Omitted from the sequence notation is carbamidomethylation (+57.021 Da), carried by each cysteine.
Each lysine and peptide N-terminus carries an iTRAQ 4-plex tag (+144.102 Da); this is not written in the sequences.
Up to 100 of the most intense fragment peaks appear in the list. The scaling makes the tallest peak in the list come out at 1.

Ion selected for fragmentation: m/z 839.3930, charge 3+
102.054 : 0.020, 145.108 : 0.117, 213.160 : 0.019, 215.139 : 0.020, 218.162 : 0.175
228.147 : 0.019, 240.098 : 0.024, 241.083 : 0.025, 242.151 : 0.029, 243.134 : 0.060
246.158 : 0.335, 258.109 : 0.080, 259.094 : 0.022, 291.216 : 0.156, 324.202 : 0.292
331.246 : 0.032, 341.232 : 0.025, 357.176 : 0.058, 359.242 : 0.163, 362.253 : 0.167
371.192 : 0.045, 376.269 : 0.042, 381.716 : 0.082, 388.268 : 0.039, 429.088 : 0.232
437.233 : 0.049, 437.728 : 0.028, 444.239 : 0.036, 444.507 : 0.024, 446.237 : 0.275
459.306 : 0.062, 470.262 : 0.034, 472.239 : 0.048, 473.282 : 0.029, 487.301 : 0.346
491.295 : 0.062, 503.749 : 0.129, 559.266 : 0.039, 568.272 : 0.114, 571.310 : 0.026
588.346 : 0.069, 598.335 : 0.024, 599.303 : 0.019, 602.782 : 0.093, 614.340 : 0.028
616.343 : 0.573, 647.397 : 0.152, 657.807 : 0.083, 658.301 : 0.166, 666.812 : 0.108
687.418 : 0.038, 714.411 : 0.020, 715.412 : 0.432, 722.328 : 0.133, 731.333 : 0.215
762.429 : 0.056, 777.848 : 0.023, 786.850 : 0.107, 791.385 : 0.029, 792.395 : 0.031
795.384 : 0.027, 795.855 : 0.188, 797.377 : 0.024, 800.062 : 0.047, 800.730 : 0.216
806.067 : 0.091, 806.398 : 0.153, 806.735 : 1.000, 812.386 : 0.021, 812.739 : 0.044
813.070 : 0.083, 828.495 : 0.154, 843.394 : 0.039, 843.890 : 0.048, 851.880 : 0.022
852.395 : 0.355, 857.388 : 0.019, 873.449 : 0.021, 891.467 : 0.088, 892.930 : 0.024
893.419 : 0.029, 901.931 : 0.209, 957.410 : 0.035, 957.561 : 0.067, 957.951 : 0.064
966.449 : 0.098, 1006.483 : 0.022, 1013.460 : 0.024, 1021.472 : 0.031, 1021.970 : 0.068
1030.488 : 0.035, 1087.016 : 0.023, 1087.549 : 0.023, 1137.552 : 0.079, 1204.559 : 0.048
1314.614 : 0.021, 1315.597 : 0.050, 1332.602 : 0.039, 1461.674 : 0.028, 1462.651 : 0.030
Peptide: TIQEVLEEQS[Phospho]EDEDREAK
Estimated probability: 99%
Formula: C95[13C]6H167N26[15N]2O44P | Monoisotopic mass: 2515.1571 Da | Error: +0.0 ppm | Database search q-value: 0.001 | Source protein: DNA ligase 1 (LIG1, P18858) | Protein positions: 132-149 | Protein's organism: Homo sapiens
Assignments:
102.05  Imm-E
145.11  tag ion
213.16  VL internal
215.14  LE-28 internal
218.16  a(1)
240.10  QE-18 internal
241.08  EE-18 internal
242.15  IQ internal
243.13  LE internal
246.16  b(1)
258.11  QE internal
259.09  EE internal
291.22  y(1)
324.20  y(4)(2+)
331.25  a(2)
341.23  b(2)-18
357.18  QEV internal
359.24  b(2)
362.25  y(2)
371.19  IQE internal
381.72  y(5)(2+)
437.23  y(6)-18(2+)
437.73  y(6)-17(2+)
446.24  y(6)(2+)
459.31  a(3)
470.26  IQEV internal
473.28  y(3)-18
487.30  b(3)
491.30  y(3)
503.75  y(7)(2+)
559.27  y(8)-18(2+)
568.27  y(8)(2+)
588.35  a(4)
598.34  b(4)-18
602.78  y(9)-98(2+)
616.34  b(4)
647.40  y(4)
666.81  y(10)-98(2+)
687.42  a(5)
715.41  b(5)
731.33  y(11)-98(2+)
762.43  y(5)
795.86  y(12)-98(2+)
806.74  precursor-98(3+)
828.50  b(6)
852.40  y(13)-98(2+)
873.45  y(6)-18
891.47  y(6)
901.93  y(14)-98(2+)
966.45  y(15)-98(2+)
1030.49  y(16)-98(2+)
1087.02  y(17)-98(2+)
1204.56  y(9)-98

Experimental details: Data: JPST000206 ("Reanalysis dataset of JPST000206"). The sample is from Homo sapiens. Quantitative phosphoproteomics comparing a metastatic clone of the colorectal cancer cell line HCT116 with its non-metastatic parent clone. The proteins underwent trypsin digestion. Spectrometer: LTQ Orbitrap Velos.